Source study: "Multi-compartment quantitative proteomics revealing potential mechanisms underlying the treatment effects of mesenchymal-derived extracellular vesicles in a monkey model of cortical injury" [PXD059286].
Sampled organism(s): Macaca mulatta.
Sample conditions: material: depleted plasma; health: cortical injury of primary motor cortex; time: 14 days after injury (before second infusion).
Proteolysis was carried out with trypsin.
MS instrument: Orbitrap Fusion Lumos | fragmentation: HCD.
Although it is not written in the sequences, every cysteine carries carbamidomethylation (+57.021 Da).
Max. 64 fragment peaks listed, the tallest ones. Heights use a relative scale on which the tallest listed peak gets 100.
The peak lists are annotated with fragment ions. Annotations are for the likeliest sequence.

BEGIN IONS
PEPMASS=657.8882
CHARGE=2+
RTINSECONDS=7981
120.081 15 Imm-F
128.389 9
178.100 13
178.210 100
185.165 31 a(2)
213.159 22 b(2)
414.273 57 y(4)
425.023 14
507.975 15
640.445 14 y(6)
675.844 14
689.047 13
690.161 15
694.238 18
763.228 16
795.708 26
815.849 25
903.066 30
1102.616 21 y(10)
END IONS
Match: VLADEFIIPGLK, probability 0.90
Mods: none | Error: +1.8 ppm | Intensity explained: 34% | Backbone bonds with an ion: 3 of 11 | Order not shown by the fragments: V1-L2, A3-F6, P9-K12